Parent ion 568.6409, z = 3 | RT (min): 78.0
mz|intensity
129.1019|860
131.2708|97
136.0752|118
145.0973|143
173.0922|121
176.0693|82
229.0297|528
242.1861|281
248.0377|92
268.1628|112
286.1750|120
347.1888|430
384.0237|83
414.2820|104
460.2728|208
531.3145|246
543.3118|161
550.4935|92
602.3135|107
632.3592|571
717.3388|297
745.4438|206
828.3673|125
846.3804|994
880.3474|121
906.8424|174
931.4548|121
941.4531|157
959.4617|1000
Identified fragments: 145.0973 internal TA-CO, 173.0922 internal TA, 242.1861 internal IK, 268.1628 internal ITA-H2O, 286.1750 internal ITA, 347.1888 y3, 460.2728 y4, 531.3145 y5, 602.3135 b6, 632.3592 y6, 717.3388 b7, 745.4438 y7, 828.3673 b8-H2O, 846.3804 b8, 941.4531 b9-H2O, 959.4617 b9
Possible sequences:
1. KGSISEDELITAIKEA: 99%
Formula: C73H126N18O28
Precursor mass error: +1.2 ppm
Explained intensity: 66%
Bond coverage: 8 of 15
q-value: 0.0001

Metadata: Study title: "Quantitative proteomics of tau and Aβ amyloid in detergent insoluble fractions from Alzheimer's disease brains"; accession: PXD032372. Taxon: Homo sapiens. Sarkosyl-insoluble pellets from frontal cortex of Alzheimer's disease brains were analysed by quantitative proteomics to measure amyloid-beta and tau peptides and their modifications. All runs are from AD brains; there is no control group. Sample conditions: material: frontal cortex; clinical group: Alzheimer's disease. Proteolysis: Lys-N. Precursors were fragmented using HCD; instrument: Orbitrap Eclipse.